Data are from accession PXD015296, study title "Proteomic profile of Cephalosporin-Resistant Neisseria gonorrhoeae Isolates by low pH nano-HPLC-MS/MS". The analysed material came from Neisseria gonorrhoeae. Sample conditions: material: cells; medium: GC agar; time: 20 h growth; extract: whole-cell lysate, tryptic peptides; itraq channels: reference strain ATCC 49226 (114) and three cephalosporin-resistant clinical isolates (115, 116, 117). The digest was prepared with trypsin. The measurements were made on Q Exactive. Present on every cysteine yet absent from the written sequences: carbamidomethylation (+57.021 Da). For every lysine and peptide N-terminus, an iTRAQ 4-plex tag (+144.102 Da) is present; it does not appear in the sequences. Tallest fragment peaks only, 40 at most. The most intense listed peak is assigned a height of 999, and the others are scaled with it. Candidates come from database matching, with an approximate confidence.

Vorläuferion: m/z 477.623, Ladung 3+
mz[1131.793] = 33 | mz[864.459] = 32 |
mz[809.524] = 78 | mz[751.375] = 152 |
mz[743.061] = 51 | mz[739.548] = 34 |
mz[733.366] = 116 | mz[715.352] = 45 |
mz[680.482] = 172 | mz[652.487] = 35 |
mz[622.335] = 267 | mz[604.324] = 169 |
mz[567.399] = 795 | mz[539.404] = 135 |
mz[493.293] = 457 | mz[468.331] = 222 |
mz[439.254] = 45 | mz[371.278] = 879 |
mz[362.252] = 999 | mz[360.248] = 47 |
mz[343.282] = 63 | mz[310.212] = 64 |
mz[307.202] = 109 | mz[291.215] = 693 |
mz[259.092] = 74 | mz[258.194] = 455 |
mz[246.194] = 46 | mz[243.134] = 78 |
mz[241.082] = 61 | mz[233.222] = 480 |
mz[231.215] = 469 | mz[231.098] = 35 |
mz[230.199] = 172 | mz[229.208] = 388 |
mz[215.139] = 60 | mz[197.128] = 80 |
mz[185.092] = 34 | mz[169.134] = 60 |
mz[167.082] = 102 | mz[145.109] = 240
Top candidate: LIPVLEEMAK [99%]
Theoretical neutral mass: 1429.8458 Da
Bonds covered: 9 of 9
Source protein: Dihydroorotase (pyrC, Q5F9Y1)
Position in protein: 118-127
Neutral mass: 1429.847 Da
Order not shown by the fragments: none
Fragment ions:
y(1) 291.215
y(2) 362.252
y(3) 493.293
y(4) 622.335
y(5) 751.375
y(6) 864.459
b(1) 258.194
b(2) 371.278
b(3) 468.331
b(4) 567.399
b(5) 680.482
b(6) 809.524
y(4)-H2O 604.324
y(5)-H2O 733.366
a(1) 230.199
a(2) 343.282
a(4) 539.404
a(5) 652.487
PV-CO internal 169.134
PV internal 197.128
LE-CO internal 215.139
EE-CO internal 231.098
EE-H2O internal 241.082
LE internal 243.134
EE internal 259.092
IPV internal 310.212
PVLE internal 439.254
whole tag 145.109